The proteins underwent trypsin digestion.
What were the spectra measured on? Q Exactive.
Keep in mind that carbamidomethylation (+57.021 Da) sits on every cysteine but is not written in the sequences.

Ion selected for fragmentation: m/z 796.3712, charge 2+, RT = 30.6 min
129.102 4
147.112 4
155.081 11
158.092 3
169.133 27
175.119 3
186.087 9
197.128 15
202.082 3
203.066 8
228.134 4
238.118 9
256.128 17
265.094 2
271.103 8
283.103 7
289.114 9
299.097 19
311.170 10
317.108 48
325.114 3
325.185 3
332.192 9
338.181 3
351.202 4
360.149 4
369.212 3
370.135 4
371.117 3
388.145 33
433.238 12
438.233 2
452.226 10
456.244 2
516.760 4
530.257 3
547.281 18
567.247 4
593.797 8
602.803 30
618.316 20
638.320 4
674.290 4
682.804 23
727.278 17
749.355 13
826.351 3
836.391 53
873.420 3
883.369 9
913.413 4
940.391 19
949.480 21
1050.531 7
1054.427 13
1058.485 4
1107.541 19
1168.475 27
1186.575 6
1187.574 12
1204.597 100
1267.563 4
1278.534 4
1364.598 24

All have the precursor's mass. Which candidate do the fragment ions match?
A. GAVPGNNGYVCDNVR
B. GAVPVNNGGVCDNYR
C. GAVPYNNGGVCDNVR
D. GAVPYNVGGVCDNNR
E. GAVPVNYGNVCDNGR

The peptide is GAVPVNNGGVCDNYR (B). b and y ions that find a matching peak: 6 for A, 14 for B, 6 for C, 6 for D and 8 for E.

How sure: 0.99
Annotation: y1 at 175.119, y2 at 338.181, y3 at 452.226, y4 at 567.247, y5 at 727.278, y6 at 826.351, y7 at 883.369, y8 at 940.391, y9 at 1054.427, y10 at 1168.475, y12 at 1364.598, y12++ at 682.804, b3 at 228.134, b4 at 325.185, y1-NH3 at 158.092, y12-NH3++ at 674.290, b9-NH3 at 749.355, internal PVN at 311.170